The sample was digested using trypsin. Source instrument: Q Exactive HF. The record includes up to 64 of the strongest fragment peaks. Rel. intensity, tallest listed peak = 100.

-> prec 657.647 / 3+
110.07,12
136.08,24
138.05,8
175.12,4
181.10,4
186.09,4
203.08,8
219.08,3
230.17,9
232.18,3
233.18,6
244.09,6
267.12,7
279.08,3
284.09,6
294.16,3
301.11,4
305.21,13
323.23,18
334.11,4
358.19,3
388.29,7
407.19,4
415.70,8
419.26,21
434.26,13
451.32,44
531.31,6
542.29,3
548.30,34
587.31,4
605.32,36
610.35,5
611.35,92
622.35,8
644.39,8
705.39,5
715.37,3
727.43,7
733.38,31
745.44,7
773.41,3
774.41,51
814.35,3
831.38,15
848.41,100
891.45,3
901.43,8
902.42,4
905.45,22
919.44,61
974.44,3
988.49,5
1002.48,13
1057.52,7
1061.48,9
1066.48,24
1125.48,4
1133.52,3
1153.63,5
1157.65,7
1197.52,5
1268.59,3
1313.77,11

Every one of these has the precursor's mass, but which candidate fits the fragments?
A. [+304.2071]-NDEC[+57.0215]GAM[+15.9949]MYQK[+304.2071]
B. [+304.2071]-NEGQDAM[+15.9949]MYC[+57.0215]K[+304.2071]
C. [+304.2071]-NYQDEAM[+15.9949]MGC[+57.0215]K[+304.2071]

Choose B, [+304.2071]-NEGQDAM[+15.9949]MYC[+57.0215]K[+304.2071].

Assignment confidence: secure, 99%
Assignments:
- immonium Y, 136.08
- int(GQ), 186.09
- int(AM[+15.9949]), 219.08
- int(QD), 244.09
- int(M[+15.9949]M), 279.08
- int(GQD), 301.11
- intact tag, 305.21
- int(DAM[+15.9949]), 334.11
- b1, 419.26
- y1, 451.32
- b2, 548.30
- b3-H2O, 587.31
- b3, 605.32
- y2, 611.35
- a4, 705.39
- b4-H2O, 715.37
- b4, 733.38
- y3, 774.41
- b5-NH3, 831.38
- b5, 848.41
- a6, 891.45
- b6-H2O, 901.43
- b6-NH3, 902.42
- y4, 905.45
- b6, 919.44
- y5-CH4SO, 988.49
- b7-CH4SO, 1002.48
- b7, 1066.48
- b8-CH4SO, 1133.52
- b8, 1197.52